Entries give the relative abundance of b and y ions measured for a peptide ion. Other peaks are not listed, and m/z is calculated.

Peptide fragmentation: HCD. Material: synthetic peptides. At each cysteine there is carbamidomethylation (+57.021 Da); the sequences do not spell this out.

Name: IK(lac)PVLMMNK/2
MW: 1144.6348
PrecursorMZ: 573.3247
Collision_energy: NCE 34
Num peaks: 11
147.113 11 y1
261.156 14 y2
314.207 34 b2
392.196 18 y3
416.725 6 y7 2+
516.783 5 y8 2+
523.237 20 y4
636.321 26 y5
735.389 8 y6
832.442 100 y7
1032.558 2 y8

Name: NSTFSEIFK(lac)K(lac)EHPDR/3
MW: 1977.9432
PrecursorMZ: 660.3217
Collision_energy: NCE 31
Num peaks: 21
175.119 76 y1
202.082 24 b2
290.146 9 y2
387.199 100 y3
450.198 2 b4
524.258 65 y4
527.270 23 y7 2+
600.804 60 y8 2+
653.300 34 y5
657.346 35 y9 2+
663.832 6 b10 2+
721.867 28 y10 2+
728.354 4 b11 2+
765.383 90 y11 2+
838.918 28 y12 2+
853.416 46 y6
932.957 4 y14 2+
1053.532 32 y7
1126.542 4 b9
1200.601 42 y8
1313.685 7 y9

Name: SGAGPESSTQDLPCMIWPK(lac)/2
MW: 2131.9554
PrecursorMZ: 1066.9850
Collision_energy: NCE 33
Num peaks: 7
145.061 6 b2
216.098 29 b3
273.119 9 b4
499.215 11 b6
586.247 100 b7
673.279 29 b8
1231.585 6 y9

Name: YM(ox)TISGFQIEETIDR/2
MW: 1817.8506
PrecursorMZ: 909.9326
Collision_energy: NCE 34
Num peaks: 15
175.119 38 y1
290.146 5 y2
311.106 46 b2
403.230 4 y3
412.154 25 b3
504.278 16 y4
633.320 11 y5
762.363 21 y6
875.447 18 y7
1003.505 19 y8
1150.574 14 y9
1207.595 42 y10
1294.627 100 y11
1407.711 19 y12
1508.759 35 y13

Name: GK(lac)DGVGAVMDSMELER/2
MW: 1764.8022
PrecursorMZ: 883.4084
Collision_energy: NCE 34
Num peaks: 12
175.119 100 y1
258.145 57 b2
304.162 17 y2
373.172 37 b3
417.246 17 y3
430.193 26 b4
764.361 73 y6
879.388 13 y7
1010.428 37 y8
1109.497 42 y9
1180.534 21 y10
1237.555 76 y11

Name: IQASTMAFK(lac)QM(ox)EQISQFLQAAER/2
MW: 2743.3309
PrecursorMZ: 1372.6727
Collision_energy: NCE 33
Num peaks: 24
175.119 38 y1
242.150 30 b2
304.162 16 y2
313.187 20 b3
375.199 27 y3
400.219 5 b4
446.236 46 y4
574.294 39 y5
632.307 4 b6
687.378 38 y6
703.344 5 b7
834.447 37 y7
850.413 5 b8
962.505 20 y8
1049.537 100 y9
1050.529 35 b9
1162.621 34 y10
1178.587 3 b10
1290.680 25 y11
1419.723 27 y12
1566.758 11 y13
1694.817 9 y14
1695.808 8 b14
1894.933 8 y15